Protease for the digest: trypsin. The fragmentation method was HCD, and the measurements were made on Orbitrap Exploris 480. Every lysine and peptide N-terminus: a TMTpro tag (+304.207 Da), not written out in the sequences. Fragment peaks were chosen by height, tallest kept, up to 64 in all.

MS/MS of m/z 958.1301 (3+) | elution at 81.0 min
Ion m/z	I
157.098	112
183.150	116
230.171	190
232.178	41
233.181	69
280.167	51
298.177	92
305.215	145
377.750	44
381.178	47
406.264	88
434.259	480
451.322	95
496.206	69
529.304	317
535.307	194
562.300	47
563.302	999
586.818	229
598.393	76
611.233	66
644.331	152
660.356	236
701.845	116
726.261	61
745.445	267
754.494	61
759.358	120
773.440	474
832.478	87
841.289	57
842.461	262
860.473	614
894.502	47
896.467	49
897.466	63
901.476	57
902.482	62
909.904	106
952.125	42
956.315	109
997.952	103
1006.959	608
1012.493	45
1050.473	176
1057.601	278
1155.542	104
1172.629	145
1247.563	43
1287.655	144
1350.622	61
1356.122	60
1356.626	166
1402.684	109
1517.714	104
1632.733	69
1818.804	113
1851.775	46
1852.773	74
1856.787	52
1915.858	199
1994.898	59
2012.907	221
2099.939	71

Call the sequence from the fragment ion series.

The precursor has m/z 958.1301 and charge 3+, which gives a neutral mass of 2871.368 Da.

y series, reading in from the C-terminus, initial value water plus a proton (19.018):
y1 451.322: +432.304 = K(+304.21)
y2 598.393: +147.071 = F
y3 754.494: +156.101 = R
y 1057.601: +303.107 = residues not identified by this step
y 1172.629: +115.028 = D
y 1287.655: +115.026 = D
y 1402.684: +115.029 = D
y 1517.714: +115.030 = D
y 1632.733: +115.019 = D
y 1818.804: +186.071 = tentatively W, or A + D, or E + G, order unknown
y 1915.858: +97.054 = P
y 2012.907: +97.049 = P
y 2099.939: +87.032 = S
Whole peptide (MH+) minus the last y ion: 772.44 = residues not identified by this step

In the b series, reading runs from the N-terminus and begins at a proton (1.007):
b1 434.259: +433.252 = E with the terminal +304.21
b2 563.302: +129.043 = E
b3 660.356: +97.054 = P
b4 773.440: +113.084 = L/I
b5 860.473: +87.033 = S

Together the steps give EEPLSPP[186.071]DDDDD[303.107]RFK, with each open stretch written as its mass. L is written for L/I.

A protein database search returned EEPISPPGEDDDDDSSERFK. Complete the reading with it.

GE weighs 186.064, for the gap of 186.071.
SSE weighs 303.107, for the gap of 303.107.
Peptide mass: 2871.354 Da (calculated).

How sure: 99%
Annotation: 280.167: internal PIS-H2O | 298.177: internal PIS | 305.215: whole tag | 377.750: y3²⁺ | 381.178: internal PPGE | 406.264: a1 | 434.259: b1 | 451.322: y1 | 496.206: internal PPGED | 529.304: y6²⁺ | 535.307: a2 | 563.302: b2 | 586.818: y7²⁺ | 598.393: y2 | 611.233: internal PPGEDD | 644.331: y8²⁺ | 660.356: b3 | 701.845: y9²⁺ | 745.445: a4 | 754.494: y3 | 759.358: y10²⁺ | 773.440: b4 | 832.478: a5 | 842.461: b5-H2O | 860.473: b5 | 909.904: y13²⁺ | 952.125: parent-H2O³⁺ | 997.952: y15-H2O²⁺ | 1006.959: y15²⁺ | 1050.473: y16²⁺ | 1057.601: y6 | 1155.542: y18²⁺ | 1172.629: y7 | 1287.655: y8 | 1402.684: y9 | 1517.714: y10 | 1632.733: y11 | 1818.804: y13 | 1915.858: y14 | 1994.898: y15-H2O | 2012.907: y15 | 2099.939: y16